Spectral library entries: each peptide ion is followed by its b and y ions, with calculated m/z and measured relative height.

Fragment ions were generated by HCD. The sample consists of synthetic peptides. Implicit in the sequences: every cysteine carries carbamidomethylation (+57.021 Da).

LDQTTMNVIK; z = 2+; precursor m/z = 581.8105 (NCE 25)
BEGIN PEAKS
    147.113 27 <y1>
    229.118 41 <b2>
    260.197 21 <y2>
    353.202 4 <y6++>
    357.177 27 <b3>
    359.265 7 <y3>
    458.225 10 <b4>
    467.755 43 <y8++>
    473.308 19 <y4>
    525.268 6 <y9++>
    604.349 27 <y5>
    690.313 1 <b6>
    705.396 64 <y6>
    806.444 100 <y7>
    903.424 6 <b8>
    934.503 50 <y8>
    1016.508 2 <b9>
    1049.530 49 <y9>
END PEAKS

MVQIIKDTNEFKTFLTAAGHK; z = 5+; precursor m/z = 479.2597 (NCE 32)
BEGIN PEAKS
    147.113 24 <y1>
    206.619 12 <y4++>
    231.116 37 <b2>
    242.137 14 <y5++>
    284.172 25 <y2>
    292.661 16 <y6++>
    341.193 36 <y3>
    349.203 2 <y7++>
    359.175 32 <b3>
    412.230 90 <y4>
    465.260 9 <b8++>
    472.259 13 <b4>
    473.261 9 <y9++>
    483.267 100 <y5>
    522.281 3 <b9++>
    537.309 8 <y10++>
    584.315 70 <y6>
    603.316 7 <y16+++>
    603.659 6 <b15+++>
    610.843 4 <y11++>
    637.341 3 <b16+++>
    641.011 6 <y17+++>
    678.705 7 <y18+++>
    697.399 14 <y7>
    724.384 7 <b12++>
    732.386 3 <y13++>
    774.908 12 <b13++>
    782.910 7 <y14++>
    840.423 10 <y15++>
    844.468 11 <y8>
    904.471 11 <y16++>
    904.984 10 <b15++>
    929.512 3 <b8>
    945.515 11 <y9>
    1172.598 5 <b10>
    1319.666 4 <b11>
END PEAKS

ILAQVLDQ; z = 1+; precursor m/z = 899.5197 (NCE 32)
BEGIN PEAKS
    147.076 28 <y1>
    227.175 100 <b2>
    262.103 51 <y2>
    298.213 46 <b3>
    375.187 24 <y3>
    426.271 99 <b4>
    474.256 18 <y4>
    525.340 90 <b5>
    602.314 6 <y5>
    638.424 7 <b6>
    753.451 11 <b7>
END PEAKS

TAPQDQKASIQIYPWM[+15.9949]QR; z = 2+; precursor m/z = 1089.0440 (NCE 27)
BEGIN PEAKS
    175.119 4 <y1>
    303.178 4 <y2>
    450.213 4 <y3>
    513.230 4 <b5>
    641.289 5 <b6>
    669.337 16 <y10++>
    733.345 55 <y5>
    768.903 1 <y12++>
    769.384 5 <b7>
    832.932 14 <y13++>
    840.421 16 <b8>
    890.446 4 <y14++>
    896.408 31 <y6>
    927.453 5 <b9>
    1003.002 100 <y16++>
    1009.492 10 <y7>
    1038.520 4 <y17++>
    1040.537 7 <b10>
    1137.551 23 <y8>
    1168.596 5 <b11>
    1250.635 8 <y9>
    1281.680 11 <b12>
    1337.667 17 <y10>
    1408.704 20 <y11>
    1444.743 13 <b13>
    1536.799 6 <y12>
    1664.858 5 <y13>
    1727.875 2 <b15>
    1779.885 1 <y14>
END PEAKS

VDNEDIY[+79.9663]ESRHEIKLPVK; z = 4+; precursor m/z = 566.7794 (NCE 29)
BEGIN PEAKS
    147.113 18 <y1>
    215.103 31 <b2>
    343.234 13 <y3>
    349.252 9 <y6++>
    456.318 3 <y4>
    526.940 10 <y12+++>
    564.634 17 <y13+++>
    602.977 30 <y14+++>
    603.870 13 <y10++>
    645.991 21 <y15+++>
    668.391 12 <y11++>
    684.005 58 <y16+++>
    697.497 4 <y6>
    722.347 100 <y17+++>
    789.906 49 <y12++>
    846.448 34 <y13++>
    903.961 46 <y14++>
    968.482 17 <y15++>
    1009.965 4 <b16++>
END PEAKS

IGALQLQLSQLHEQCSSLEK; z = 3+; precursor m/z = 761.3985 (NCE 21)
BEGIN PEAKS
    147.113 5 <y1>
    171.113 21 <b2>
    242.150 67 <b3>
    276.155 3 <y2>
    355.234 33 <b4>
    483.293 36 <b5>
    559.251 10 <y9++>
    563.304 1 <y5>
    596.377 22 <b6>
    615.793 8 <y10++>
    651.880 4 <b12++>
    679.822 14 <y11++>
    716.401 4 <b13++>
    723.334 56 <y6>
    724.435 4 <b7>
    779.880 50 <y13++>
    837.519 8 <b8>
    843.909 76 <y14++>
    851.393 3 <y7>
    900.451 100 <y15++>
    924.551 2 <b9>
    964.481 75 <y16++>
    980.435 4 <y8>
    1021.023 24 <y17++>
    1052.610 2 <b10>
    1056.541 12 <y18++>
    1068.541 4 <b19++>
    1085.052 29 <y19++>
    1117.494 4 <y9>
    1165.694 1 <b11>
END PEAKS

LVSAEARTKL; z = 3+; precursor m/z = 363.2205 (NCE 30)
BEGIN PEAKS
    132.102 14 <y1>
    213.160 19 <b2>
    260.197 5 <y2>
    294.695 7 <y5++>
    359.216 15 <y6++>
    361.245 4 <y3>
    394.735 35 <y7++>
    438.251 71 <y8++>
    478.780 5 <b9++>
    487.785 8 <y9++>
    517.346 10 <y4>
    588.383 61 <y5>
    717.425 100 <y6>
    788.462 42 <y7>
    875.495 33 <y8>
END PEAKS

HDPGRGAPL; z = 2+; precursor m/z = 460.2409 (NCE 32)
BEGIN PEAKS
    229.155 7 <y2>
    253.093 49 <b2>
    346.167 2 <b7++>
    394.694 1 <b8++>
    570.336 2 <y6>
    667.389 100 <y7>
    691.327 2 <b7>
    782.416 10 <y8>
END PEAKS

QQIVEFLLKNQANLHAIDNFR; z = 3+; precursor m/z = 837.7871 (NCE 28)
BEGIN PEAKS
    175.119 18 <y1>
    257.124 94 <b2>
    322.187 6 <y2>
    370.208 35 <b3>
    436.230 65 <y3>
    436.722 41 <y7++>
    551.257 35 <y4>
    585.804 18 <y10++>
    664.341 47 <y5>
    706.855 35 <y12++>
    735.378 94 <y6>
    770.903 76 <y13++>
    827.445 71 <y14++>
    858.472 12 <b7>
    872.437 100 <y7>
    883.987 47 <y15++>
    924.510 12 <b16++>
    957.521 76 <y16++>
    971.556 12 <b8>
    985.521 29 <y8>
    1022.042 76 <y17++>
    1038.565 6 <b18++>
    1071.576 88 <y18++>
    1099.564 35 <y9>
    1128.118 82 <y19++>
    1170.601 29 <y10>
    1298.660 12 <y11>
    1412.703 35 <y12>
    1540.798 12 <y13>
END PEAKS

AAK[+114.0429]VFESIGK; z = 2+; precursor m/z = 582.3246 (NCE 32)
BEGIN PEAKS
    143.081 9 <b2>
    147.113 8 <y1>
    204.134 45 <y2>
    317.218 13 <y3>
    385.219 67 <b3>
    404.250 28 <y4>
    484.288 15 <b4>
    511.287 35 <y8++>
    533.293 22 <y5>
    546.806 13 <y9++>
    631.356 4 <b5>
    680.361 94 <y6>
    760.399 3 <b6>
    779.430 100 <y7>
    847.431 3 <b7>
    960.515 2 <b8>
    1021.568 20 <y8>
    1092.605 1 <y9>
END PEAKS

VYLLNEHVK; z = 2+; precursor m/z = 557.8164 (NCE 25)
BEGIN PEAKS
    147.113 6 <y1>
    246.181 4 <y2>
    263.139 62 <b2>
    370.208 1 <y6++>
    376.223 22 <b3>
    383.240 5 <y3>
    426.751 32 <y7++>
    489.307 2 <b4>
    508.282 32 <y8++>
    512.283 5 <y4>
    626.326 30 <y5>
    739.410 54 <y6>
    852.494 100 <y7>
    869.452 4 <b7>
    968.520 5 <b8>
    1015.557 15 <y8>
END PEAKS

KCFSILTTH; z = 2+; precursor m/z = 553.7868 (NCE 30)
BEGIN PEAKS
    156.077 100 <y1>
    257.124 33 <y2>
    289.133 16 <b2>
    358.172 26 <y3>
    436.201 4 <b3>
    471.256 20 <y4>
    489.739 5 <y8++>
    523.233 2 <b4>
    584.340 7 <y5>
    636.317 9 <b5>
    671.372 21 <y6>
    749.401 9 <b6>
    818.441 38 <y7>
    850.449 8 <b7>
    951.497 13 <b8>
    978.471 43 <y8>
END PEAKS

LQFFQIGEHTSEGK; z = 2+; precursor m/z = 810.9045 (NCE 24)
BEGIN PEAKS
    147.113 7 <y1>
    204.134 26 <y2>
    242.150 92 <b2>
    389.218 41 <b3>
    420.209 6 <y4>
    658.315 18 <y6>
    664.345 25 <b5>
    690.333 94 <y12++>
    754.362 27 <y13++>
    777.429 24 <b6>
    787.358 9 <y7>
    844.380 100 <y8>
    957.464 41 <y9>
    1085.522 25 <y10>
    1100.552 8 <b9>
    1232.591 42 <y11>
    1379.659 46 <y12>
    1417.675 6 <b12>
END PEAKS

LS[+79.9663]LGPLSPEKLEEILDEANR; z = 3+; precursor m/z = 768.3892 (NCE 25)
BEGIN PEAKS
    175.119 2 <y1>
    281.090 11 <b2>
    289.162 7 <y2>
    359.180 6 <y6++>
    360.199 11 <y3>
    415.722 6 <y7++>
    451.195 9 <b4>
    480.243 5 <y8++>
    489.242 22 <y4>
    604.269 100 <y5>
    661.332 5 <b6>
    665.354 7 <y11++>
    672.844 11 <b12++>
    717.353 94 <y6>
    737.365 26 <b13++>
    748.364 3 <b7>
    778.402 73 <y13++>
    793.907 21 <b14++>
    821.918 42 <y14++>
    830.437 34 <y7>
    850.450 14 <b15++>
    878.460 3 <y15++>
    907.963 7 <b16++>
    926.986 48 <y16++>
    955.497 55 <y17++>
    959.479 32 <y8>
    1012.039 16 <y18++>
    1088.522 13 <y9>
    1095.538 8 <y19++>
    1201.606 5 <y10>
END PEAKS